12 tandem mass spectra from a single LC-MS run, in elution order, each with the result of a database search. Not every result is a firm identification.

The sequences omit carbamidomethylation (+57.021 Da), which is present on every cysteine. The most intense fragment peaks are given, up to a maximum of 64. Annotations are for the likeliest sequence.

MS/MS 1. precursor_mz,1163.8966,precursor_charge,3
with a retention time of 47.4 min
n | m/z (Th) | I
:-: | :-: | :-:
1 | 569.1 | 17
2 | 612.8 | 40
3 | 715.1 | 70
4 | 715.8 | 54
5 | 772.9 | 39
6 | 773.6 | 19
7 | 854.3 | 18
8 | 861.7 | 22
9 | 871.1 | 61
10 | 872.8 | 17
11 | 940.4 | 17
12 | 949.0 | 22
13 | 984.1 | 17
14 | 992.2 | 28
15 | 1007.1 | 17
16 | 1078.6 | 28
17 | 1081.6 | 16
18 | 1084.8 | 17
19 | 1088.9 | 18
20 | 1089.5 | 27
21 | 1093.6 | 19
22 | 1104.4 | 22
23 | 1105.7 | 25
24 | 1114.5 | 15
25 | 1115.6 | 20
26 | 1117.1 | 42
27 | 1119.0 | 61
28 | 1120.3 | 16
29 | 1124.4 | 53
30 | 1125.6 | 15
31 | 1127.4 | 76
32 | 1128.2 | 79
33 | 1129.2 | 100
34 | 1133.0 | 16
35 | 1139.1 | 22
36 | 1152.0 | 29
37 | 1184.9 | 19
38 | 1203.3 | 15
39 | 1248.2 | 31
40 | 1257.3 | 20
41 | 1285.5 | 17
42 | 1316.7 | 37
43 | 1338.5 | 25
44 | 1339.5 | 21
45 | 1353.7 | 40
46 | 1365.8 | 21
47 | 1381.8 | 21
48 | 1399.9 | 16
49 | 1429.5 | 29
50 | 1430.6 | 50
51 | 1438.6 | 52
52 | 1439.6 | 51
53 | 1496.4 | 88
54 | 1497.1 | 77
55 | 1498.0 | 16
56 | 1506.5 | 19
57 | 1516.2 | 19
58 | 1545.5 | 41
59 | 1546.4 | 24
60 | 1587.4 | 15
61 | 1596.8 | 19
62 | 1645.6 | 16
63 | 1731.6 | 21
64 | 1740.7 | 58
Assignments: y15^2+ (772.9) | y8 (854.3) | y17^2+ (871.1) | y19^2+ (992.2) | y31^3+ (1093.6) | y25^2+ (1338.5) | b26^2+ (1353.7) | y27^2+ (1438.6) | y28^2+ (1496.4) | y29^2+ (1545.5) | y30-H2O^2+ (1587.4) | y17 (1740.7)
Top hit: IPSTVDSNYQQSSVNQPVN[Deamidated]AMSSQAANARPTPK selected as M+1
ID confidence: 80%

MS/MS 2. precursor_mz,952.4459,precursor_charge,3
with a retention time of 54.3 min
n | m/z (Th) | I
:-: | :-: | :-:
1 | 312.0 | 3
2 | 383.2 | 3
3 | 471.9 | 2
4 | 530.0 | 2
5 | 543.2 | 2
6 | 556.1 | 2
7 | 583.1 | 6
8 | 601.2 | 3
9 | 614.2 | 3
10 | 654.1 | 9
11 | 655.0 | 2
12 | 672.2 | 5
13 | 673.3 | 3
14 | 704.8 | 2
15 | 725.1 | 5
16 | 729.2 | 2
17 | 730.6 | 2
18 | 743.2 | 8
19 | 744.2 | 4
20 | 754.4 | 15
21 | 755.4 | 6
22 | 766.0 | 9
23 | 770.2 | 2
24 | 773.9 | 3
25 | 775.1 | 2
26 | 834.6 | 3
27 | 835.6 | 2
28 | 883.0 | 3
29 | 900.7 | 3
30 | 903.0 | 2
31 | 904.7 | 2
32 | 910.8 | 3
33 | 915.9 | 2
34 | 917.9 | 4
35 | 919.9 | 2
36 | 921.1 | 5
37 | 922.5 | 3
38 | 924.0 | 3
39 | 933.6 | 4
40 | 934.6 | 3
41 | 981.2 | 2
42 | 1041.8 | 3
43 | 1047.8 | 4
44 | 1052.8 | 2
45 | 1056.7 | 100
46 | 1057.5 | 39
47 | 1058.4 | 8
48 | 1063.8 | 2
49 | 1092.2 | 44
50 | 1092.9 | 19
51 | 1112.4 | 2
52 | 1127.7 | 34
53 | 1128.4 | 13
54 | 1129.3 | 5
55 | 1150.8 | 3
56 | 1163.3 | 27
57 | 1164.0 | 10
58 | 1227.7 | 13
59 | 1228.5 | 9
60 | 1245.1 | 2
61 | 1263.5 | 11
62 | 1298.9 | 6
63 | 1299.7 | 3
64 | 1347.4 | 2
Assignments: b4-H2O (383.2) | b6 (601.2) | b7-H2O (654.1) | b7-H2O iso1 (655.0) | b7 (672.2) | b8 (743.2) | b8 iso1 (744.2) | b19-H2O^2+ (933.6) | y19^2+ (1056.7) | y20^2+ (1092.2) | y21^2+ (1127.7) | y22^2+ (1163.3) | y23^2+ (1227.7) | y24^2+ (1263.5) | y25^2+ (1298.9)
Top hit: EEAAEAAAPASQNGDDLENLEDPEKLK selected as M+1
ID confidence: 90%
Modified residues: none | Calculated monoisotopic mass: 2853.3152 Da

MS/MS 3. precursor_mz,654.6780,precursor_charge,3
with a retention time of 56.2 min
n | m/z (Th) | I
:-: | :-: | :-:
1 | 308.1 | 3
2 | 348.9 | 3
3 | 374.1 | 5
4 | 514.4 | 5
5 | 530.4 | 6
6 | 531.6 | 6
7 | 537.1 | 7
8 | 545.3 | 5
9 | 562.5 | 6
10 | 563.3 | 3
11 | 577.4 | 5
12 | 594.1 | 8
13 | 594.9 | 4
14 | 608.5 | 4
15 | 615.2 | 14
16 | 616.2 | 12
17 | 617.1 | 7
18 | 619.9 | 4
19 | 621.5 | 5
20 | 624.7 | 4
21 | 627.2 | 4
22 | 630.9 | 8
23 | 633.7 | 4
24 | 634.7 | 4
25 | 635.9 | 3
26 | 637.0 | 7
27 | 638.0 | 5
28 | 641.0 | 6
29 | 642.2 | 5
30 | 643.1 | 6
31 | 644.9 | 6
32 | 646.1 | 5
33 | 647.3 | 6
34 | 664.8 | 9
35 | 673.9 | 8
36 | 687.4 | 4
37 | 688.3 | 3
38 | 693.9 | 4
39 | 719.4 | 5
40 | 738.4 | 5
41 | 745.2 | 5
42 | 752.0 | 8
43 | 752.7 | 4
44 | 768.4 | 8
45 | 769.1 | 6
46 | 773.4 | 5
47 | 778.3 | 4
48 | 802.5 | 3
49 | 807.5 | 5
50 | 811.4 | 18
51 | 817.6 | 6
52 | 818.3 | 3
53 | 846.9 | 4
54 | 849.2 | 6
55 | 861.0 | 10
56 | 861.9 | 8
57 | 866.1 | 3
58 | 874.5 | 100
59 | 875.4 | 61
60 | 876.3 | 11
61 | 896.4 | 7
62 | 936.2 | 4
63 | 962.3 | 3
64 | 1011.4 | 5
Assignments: no assignments
Top hit: none found

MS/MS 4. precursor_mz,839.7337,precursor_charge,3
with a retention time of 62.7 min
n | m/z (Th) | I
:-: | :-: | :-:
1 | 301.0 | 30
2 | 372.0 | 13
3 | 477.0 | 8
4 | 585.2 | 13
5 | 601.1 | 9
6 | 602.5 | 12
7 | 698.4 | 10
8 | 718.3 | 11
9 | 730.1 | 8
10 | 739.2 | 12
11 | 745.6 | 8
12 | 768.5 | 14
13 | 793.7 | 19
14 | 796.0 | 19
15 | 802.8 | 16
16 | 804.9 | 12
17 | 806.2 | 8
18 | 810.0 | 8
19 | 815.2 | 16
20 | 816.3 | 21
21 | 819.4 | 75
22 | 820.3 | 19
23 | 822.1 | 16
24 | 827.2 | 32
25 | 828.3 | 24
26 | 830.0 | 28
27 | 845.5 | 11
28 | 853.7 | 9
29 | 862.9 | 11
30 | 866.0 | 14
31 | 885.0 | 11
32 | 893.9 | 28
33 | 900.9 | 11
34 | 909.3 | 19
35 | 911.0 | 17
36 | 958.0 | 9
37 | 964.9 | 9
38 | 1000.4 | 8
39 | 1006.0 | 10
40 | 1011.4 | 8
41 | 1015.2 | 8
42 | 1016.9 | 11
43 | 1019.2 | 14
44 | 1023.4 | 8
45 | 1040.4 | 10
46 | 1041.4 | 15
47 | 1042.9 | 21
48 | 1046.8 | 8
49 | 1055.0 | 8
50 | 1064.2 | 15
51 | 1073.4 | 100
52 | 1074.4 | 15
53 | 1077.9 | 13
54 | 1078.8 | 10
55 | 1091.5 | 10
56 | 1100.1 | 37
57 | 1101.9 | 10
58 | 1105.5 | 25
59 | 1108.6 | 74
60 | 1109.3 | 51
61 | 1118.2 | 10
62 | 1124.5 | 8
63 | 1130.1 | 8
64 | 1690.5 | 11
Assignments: y3 (301.0) | y4 or b3-H2O (372.0) | b4 (477.0) | y6 (585.2) | y7 (698.4) | b6 (718.3) | b14^2+ (739.2) | b15^2+ (796.0) | b7 (819.4) | b7 iso1 (820.3) | y8 (827.2) | b16^2+ (845.5) | b17-H2O^2+ (900.9) | y20-H2O^2+ (1011.4) | b19^2+ or y10-NH3 (1023.4) | y10 (1040.4) | y21-H2O^2+ (1055.0) | y21^2+ or b20-H2O^2+ (1064.2) | b20^2+ (1073.4) | b21^2+ (1108.6) | b10 (1118.2) | y22^2+ (1130.1)
Top hit: EEMSQLTGQNSGDVNVEINVAPGK selected as M+1
ID confidence: 35%
Also possible: EEMSQLTGQNSGDVN[Deamidated]VEINVAPGK (confidence 20%); EEMSQLTGQN[Deamidated]SGDVNVEINVAPGK (confidence 15%); EEMSQLTGQ[Deamidated]NSGDVNVEINVAPGK (confidence 10%)

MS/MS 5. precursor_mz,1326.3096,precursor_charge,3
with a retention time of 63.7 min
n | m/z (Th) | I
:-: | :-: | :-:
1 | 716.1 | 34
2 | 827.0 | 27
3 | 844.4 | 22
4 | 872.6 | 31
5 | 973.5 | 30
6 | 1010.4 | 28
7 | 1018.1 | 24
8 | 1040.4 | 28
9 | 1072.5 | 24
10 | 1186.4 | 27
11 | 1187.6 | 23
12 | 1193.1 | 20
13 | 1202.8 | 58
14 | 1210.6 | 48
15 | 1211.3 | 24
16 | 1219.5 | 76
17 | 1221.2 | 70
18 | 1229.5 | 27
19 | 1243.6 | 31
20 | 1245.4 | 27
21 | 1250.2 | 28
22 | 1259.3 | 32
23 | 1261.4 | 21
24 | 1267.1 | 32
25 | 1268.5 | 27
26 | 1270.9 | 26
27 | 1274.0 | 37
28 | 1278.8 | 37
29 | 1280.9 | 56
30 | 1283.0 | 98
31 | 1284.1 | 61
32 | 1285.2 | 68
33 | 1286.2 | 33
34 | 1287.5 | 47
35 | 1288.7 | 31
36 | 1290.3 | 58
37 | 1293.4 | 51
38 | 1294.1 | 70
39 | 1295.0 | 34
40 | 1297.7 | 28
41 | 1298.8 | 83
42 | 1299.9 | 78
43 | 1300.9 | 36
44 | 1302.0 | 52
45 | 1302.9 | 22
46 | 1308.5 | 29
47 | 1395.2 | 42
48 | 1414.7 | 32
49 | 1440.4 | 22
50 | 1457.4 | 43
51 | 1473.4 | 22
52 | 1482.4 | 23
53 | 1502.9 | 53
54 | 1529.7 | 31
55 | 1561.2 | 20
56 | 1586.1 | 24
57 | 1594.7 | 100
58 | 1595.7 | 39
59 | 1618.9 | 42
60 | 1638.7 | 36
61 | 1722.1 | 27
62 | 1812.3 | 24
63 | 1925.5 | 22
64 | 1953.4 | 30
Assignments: y8 (844.4) | y9 (973.5) | y19^2+ (1018.1) | y10 (1072.5) | y11 (1219.5) | b23^2+ (1229.5) | b14 (1457.4) | y27-H2O^2+ (1473.4) | y27^2+ (1482.4) | b28^2+ (1502.9) | y30^2+ (1594.7) | y31^2+ (1638.7)
Top hit: EWSLGESPAGGEEQDKQNAN[Deamidated]SQLSTLFVEKPQTGSVK
ID confidence: 25%
Also possible: EWSLGESPAGGEEQDKQNANSQ[Deamidated]LSTLFVEKPQTGSVK (confidence 25%); EWSLGESPAGGEEQ[Deamidated]DKQNANSQLSTLFVEKPQTGSVK (confidence 10%); EWSLGESPAGGEEQDKQN[Deamidated]ANSQLSTLFVEKPQTGSVK (confidence 10%)
Too few site-determining ions to place the modification firmly.

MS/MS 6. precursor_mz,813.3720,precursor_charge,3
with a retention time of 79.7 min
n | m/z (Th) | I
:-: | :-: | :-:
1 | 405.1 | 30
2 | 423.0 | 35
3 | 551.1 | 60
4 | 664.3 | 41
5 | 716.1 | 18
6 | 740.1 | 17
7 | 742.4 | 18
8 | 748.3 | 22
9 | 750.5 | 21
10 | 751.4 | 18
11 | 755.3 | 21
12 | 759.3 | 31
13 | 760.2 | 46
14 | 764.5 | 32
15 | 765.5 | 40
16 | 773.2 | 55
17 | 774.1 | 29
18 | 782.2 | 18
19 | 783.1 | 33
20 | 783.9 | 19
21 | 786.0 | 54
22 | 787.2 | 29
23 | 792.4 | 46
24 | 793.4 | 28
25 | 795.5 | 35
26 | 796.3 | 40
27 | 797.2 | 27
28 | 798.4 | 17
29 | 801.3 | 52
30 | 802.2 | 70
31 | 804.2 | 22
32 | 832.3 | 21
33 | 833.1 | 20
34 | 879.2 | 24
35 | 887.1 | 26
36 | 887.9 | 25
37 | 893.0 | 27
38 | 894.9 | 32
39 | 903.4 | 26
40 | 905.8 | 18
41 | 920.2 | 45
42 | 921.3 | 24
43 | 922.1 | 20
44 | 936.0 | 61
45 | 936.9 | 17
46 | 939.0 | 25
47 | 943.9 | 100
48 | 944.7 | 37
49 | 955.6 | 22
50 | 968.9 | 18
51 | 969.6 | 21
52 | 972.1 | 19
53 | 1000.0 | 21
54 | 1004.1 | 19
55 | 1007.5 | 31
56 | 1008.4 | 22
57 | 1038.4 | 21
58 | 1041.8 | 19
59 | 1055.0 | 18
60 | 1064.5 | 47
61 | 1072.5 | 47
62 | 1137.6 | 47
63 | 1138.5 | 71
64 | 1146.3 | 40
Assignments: y3-H2O (405.1) | y3 (423.0) | y4 (551.1) | y5 (664.3) | b9-H2O (755.3) | y12^2+ (759.3) | b9 (773.2) | b9 iso1 (774.1) | y6 (792.4) | y6 iso1 (793.4) | b10 (920.2) | b10 iso1 (921.3) | b18^2+ (943.9) | y18^2+ (1055.0) | b20^2+ (1072.5) | b21^2+ (1146.3)
Top hit: AGAEGSSNVFSM[Oxidation]FDQTQIQEFK selected as M+1
ID confidence: 90%
Modified residues: oxidation on M12 | Calculated monoisotopic mass: 2436.0904 Da

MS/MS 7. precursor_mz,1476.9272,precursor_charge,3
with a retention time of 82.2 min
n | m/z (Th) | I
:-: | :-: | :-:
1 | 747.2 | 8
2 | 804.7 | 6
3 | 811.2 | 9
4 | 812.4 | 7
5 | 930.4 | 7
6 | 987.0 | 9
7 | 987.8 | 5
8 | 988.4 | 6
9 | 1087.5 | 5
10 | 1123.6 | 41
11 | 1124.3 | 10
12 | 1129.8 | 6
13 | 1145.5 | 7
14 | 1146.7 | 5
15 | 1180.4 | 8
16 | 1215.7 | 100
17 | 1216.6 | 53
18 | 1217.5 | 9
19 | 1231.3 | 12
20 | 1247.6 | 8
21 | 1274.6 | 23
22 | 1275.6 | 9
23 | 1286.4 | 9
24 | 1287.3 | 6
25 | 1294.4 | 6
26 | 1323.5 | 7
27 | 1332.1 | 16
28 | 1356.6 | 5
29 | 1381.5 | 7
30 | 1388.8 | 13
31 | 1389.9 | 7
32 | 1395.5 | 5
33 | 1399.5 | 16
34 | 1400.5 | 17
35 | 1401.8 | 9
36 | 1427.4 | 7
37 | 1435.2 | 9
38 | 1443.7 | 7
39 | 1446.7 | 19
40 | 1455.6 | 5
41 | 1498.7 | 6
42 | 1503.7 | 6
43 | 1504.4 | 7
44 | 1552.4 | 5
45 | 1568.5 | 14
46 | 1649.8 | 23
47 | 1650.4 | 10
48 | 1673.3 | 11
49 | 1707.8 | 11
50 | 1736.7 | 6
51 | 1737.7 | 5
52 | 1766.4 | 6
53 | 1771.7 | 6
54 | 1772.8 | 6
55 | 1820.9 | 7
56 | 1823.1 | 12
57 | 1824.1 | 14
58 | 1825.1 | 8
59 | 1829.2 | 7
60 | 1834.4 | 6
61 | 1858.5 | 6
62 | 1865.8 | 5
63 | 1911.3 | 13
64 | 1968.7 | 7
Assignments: y13^2+ (747.2) | y17^2+ (987.0) | y8 (988.4) | y19^2+ (1145.5) | y21^2+ (1231.3) | y22^2+ (1274.6) | b21^2+ (1286.4) | y23^2+ (1332.1) | y24^2+ (1388.8) | y27^2+ (1568.5) | y28^2+ (1649.8) | y30^2+ (1771.7) | y31^2+ (1829.2)
Top hit: LYSEDYDEDYEDDLDSGNWMDSYDSTSNDVHMYLPTK selected as M+1
ID confidence: 80%

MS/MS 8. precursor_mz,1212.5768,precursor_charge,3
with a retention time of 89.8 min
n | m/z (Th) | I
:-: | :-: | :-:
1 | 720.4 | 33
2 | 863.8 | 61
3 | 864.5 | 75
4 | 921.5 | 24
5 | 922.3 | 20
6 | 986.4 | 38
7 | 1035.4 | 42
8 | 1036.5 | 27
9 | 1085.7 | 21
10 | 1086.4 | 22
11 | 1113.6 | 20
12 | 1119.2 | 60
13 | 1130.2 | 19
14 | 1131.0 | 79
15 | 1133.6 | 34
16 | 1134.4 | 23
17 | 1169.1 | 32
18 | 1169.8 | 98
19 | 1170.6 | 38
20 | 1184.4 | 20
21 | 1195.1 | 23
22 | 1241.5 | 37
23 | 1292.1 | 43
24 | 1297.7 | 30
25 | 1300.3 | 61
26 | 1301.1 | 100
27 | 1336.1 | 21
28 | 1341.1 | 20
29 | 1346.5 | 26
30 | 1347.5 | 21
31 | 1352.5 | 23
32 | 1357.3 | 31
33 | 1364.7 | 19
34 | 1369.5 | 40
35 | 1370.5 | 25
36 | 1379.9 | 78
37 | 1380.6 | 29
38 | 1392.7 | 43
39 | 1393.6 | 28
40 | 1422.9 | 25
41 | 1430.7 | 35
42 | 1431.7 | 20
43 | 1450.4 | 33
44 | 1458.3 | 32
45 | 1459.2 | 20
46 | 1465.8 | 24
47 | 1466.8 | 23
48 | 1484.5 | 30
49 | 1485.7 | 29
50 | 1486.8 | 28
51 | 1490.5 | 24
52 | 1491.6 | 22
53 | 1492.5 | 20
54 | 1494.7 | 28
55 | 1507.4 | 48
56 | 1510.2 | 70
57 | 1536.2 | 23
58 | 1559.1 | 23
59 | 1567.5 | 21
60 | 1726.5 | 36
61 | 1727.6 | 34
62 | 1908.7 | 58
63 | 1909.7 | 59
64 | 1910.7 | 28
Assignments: y6 (720.4) | y15^2+ (864.5) | y16^2+ (921.5) | b8 (1035.4) | b8 iso1 (1036.5) | b19^2+ (1133.6) | y30^3+ (1169.8) | y10 (1184.4) | y11 (1241.5) | y23^2+ (1300.3) | b23^2+ (1336.1) | y12-NH3 (1352.5) | y24^2+ (1357.3) | y12 (1369.5) | y12 iso1 (1370.5) | y25^2+ (1430.7) | b25^2+ (1458.3) | y13 (1484.5) | y26^2+ (1494.7) | y27^2+ (1559.1)
Top hit: KIEFEQFLPMMQAISNN[Deamidated]KDQGGYEDFVEGLR selected as M+1
ID confidence: 85%
Also possible: KIEFEQFLPMMQ[Deamidated]AISNNKDQGGYEDFVEGLR selected as M+1 (confidence 5%)
Modified residues: deamidation on N17 | Calculated monoisotopic mass: 3633.7120 Da

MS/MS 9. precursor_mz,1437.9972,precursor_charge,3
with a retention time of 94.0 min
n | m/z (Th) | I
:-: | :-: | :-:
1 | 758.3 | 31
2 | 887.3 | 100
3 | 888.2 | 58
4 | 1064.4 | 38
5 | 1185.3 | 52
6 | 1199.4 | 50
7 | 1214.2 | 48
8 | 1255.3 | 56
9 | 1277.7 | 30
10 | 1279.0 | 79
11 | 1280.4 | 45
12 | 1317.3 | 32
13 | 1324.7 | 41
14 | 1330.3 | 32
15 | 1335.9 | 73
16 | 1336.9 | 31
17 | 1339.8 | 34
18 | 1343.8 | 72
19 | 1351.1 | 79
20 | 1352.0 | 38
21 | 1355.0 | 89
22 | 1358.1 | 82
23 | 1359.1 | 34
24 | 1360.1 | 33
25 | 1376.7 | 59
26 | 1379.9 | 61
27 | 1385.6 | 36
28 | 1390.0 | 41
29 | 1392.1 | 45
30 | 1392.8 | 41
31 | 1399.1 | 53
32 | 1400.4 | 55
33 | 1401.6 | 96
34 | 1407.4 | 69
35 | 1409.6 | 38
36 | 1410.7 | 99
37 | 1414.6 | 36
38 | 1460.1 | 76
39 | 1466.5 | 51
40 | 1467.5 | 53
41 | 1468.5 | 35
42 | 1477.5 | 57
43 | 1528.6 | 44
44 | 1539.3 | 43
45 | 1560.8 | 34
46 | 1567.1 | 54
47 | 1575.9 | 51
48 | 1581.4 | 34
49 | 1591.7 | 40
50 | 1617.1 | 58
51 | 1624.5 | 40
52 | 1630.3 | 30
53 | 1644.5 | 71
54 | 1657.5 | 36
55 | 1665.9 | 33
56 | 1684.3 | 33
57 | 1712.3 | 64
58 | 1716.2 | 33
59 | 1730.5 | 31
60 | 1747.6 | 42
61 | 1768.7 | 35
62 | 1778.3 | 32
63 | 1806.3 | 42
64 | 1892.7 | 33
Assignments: y7 (758.3) | y8 (887.3) | y8 iso1 (888.2) | b11-NH3 (1277.7) | y24^2+ (1279.0) | y26^2+ (1410.7) | y27^2+ (1460.1) | y14 (1466.5) | y14 iso1 (1467.5) | b27^2+ (1528.6) | y30^2+ (1630.3)
Top hit: EM[Oxidation]QENDASMQNVVFDYLHATAFQ[Deamidated]GTPLAQAVEGPSENVR selected as M+1
ID confidence: 30%
Also possible: EM[Oxidation]QENDASMQNVVFDYLHATAFQGTPLAQ[Deamidated]AVEGPSENVR selected as M+1 (confidence 10%); EM[Oxidation]QEN[Deamidated]DASMQNVVFDYLHATAFQ[Deamidated]GTPLAQAVEGPSENVR (confidence 5%); EM[Oxidation]Q[Deamidated]ENDASMQNVVFDYLHATAFQ[Deamidated]GTPLAQAVEGPSENVR (confidence 5%)

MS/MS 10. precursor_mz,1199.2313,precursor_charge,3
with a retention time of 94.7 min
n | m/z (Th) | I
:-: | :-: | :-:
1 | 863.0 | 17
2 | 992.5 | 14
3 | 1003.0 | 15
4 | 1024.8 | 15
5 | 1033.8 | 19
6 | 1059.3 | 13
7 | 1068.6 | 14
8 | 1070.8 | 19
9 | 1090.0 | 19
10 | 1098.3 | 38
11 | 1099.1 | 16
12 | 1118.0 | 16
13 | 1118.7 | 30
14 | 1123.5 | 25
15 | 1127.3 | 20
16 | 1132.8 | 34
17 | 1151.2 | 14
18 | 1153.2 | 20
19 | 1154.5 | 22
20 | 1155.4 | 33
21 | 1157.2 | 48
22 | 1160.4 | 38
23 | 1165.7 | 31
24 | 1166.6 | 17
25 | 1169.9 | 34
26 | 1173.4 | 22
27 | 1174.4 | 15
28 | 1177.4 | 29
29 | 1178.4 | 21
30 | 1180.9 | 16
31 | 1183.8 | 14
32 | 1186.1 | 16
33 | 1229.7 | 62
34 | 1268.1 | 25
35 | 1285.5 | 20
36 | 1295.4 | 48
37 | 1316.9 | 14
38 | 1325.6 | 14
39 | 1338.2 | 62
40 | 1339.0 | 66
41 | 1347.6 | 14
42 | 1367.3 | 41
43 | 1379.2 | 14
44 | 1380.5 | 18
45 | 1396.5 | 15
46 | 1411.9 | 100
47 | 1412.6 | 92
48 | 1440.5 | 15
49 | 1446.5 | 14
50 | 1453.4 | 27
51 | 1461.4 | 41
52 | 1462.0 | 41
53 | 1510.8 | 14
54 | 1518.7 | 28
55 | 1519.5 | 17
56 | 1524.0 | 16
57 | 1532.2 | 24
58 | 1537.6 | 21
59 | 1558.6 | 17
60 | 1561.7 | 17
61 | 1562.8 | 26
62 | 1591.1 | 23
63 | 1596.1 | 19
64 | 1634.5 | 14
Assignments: y14^2+ (863.0) | y8 (992.5) | y18^2+ (1098.3) | y29^3+ (1132.8) | y19^2+ (1155.4) | b13 (1285.5) | y22^2+ (1338.2) | y23^2+ (1411.9) | y24^2+ (1461.4) | y25^2+ (1518.7) | b28^2+ (1532.2) | y26^2+ (1561.7)
Top hit: AGAEGSSNVFSMFDQTQIQEFKEAFTVIDQNR selected as M+1
ID confidence: 85%
Modified residues: none | Calculated monoisotopic mass: 3593.6733 Da

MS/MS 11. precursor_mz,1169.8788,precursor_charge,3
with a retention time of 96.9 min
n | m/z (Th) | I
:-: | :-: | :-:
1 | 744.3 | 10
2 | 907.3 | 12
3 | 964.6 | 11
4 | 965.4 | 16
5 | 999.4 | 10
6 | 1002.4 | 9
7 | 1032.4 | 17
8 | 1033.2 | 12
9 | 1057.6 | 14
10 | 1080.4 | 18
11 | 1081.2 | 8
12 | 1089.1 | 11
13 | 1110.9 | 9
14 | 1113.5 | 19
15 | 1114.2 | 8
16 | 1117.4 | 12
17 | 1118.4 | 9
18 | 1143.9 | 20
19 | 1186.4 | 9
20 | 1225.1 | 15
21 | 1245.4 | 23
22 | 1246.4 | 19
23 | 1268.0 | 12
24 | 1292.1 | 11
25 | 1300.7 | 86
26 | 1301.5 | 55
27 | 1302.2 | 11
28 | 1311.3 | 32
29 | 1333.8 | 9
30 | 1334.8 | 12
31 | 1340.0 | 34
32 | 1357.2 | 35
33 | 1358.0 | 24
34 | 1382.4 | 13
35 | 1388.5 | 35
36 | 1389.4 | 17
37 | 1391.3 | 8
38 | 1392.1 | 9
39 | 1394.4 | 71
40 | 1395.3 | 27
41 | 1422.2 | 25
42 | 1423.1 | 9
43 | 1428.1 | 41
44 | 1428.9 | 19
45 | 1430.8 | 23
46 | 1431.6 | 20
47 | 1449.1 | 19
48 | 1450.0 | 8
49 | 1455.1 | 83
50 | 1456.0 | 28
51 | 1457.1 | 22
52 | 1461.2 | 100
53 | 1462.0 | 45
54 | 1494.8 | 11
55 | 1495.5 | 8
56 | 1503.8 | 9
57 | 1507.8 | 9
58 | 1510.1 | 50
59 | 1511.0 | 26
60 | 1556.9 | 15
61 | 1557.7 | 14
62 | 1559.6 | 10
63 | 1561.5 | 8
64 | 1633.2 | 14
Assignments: b7 (907.3) | y17^2+ (965.4) | y28^3+ (1089.1) | y21^2+ (1186.4) | y23^2+ (1300.7) | y24^2+ (1357.2) | b24^2+ (1394.4) | y25^2+ (1430.8) | y26^2+ (1494.8) | y27^2+ (1559.6) | y28^2+ (1633.2)
Top hit: IEFEQFLPMMQAISNNKDQ[Deamidated]GGYEDFVEGLR selected as M+1
ID confidence: 50%
Also possible: IEFEQFLPMMQAISNN[Deamidated]KDQ[Deamidated]GGYEDFVEGLR (confidence 5%)

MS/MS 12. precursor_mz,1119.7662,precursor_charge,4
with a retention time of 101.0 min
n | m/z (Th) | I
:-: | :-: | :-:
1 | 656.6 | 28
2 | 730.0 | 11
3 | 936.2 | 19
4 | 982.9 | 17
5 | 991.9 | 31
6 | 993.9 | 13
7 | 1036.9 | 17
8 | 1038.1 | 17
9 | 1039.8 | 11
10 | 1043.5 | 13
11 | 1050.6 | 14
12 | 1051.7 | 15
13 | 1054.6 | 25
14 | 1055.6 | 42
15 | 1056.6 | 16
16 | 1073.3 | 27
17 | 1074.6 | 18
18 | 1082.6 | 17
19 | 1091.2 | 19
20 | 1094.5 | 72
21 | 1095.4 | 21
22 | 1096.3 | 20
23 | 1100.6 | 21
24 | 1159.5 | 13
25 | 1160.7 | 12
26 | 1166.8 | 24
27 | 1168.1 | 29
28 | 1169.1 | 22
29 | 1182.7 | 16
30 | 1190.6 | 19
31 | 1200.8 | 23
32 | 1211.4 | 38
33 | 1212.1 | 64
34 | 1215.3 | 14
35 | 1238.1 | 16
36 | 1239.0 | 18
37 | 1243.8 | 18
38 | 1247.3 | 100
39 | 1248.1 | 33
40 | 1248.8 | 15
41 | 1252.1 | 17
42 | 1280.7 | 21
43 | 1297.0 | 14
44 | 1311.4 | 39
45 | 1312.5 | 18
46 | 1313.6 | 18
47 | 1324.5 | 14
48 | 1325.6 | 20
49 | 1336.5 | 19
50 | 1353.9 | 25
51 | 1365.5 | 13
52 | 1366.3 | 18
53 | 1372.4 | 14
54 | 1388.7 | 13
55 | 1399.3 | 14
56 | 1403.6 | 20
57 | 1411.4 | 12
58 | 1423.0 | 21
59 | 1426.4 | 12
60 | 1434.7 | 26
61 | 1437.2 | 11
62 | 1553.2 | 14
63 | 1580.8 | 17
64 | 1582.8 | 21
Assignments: b18^2+ (991.9) | y19^2+ (1094.5) | y31^3+ (1166.8) | y20^2+ (1168.1) | y21^2+ or y10 (1211.4) | y22^2+ (1247.3) | y23^2+ (1297.0) | y24^2+ (1353.9)
Top hit: TSVSEMLETLSDDDFVNVASFNSNAQ[Deamidated]DVSCFQHLVQANVR selected as M+1
ID confidence: 35%
Also possible: TSVSEMLETLSDDDFVNVASFNSNAQDVSCFQHLVQ[Deamidated]ANVR selected as M+1 (confidence 35%)

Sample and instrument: Digestion: trypsin. Fragment ions were generated by CID. The fragment scans are low resolution (about ±0.5 m/z).